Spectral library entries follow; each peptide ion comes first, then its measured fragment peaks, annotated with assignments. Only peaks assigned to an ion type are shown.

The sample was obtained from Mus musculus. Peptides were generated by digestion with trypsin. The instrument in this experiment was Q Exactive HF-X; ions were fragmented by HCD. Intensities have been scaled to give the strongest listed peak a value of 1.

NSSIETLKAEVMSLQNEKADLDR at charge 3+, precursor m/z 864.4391
187.071; 0.33 int. AD / 201.123; 0.51 int. SI / 202.082; 0.86 b2+ / 271.104; 0.64 b3-H2O+ /
384.188; 0.40 b4-H2O+ / 403.234; 0.43 y3+ / 431.198; 0.13 int. AEVM / 437.230; 0.60 b8++ /
589.294; 0.40 y5+ / 614.274; 0.19 b6-H2O+ / 644.828; 0.18 y11++ / 717.394; 0.42 y6+ /
923.976; 0.71 y16++ / 960.474; 1.00 y8+ / 1088.526; 0.59 y9+ / 1095.575; 0.84 y19++ /
1152.104; 0.38 y20++ / 1172.595; 0.32 b11+ / 1195.612; 0.29 y21++ / 1201.603; 0.27 y10+ /
1271.632; 0.19 y11-NH3+ / 1288.645; 0.44 y11+ / 1419.678; 0.34 y12+ / 1718.822; 0.16 y15+
Reliability: very high

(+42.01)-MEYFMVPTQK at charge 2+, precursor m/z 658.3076
102.055; 0.35 imm. E / 120.081; 1.00 imm. F / 136.076; 0.65 imm. Y / 174.058; 0.35 b1+ /
257.161; 0.18 y2-H2O+ / 303.100; 0.39 b2+ / 466.164; 0.28 b3+ / 473.272; 0.67 y4+ /
572.341; 0.15 y5+ / 703.382; 0.12 y6+ / 850.448; 0.11 y7+
Reliability: very high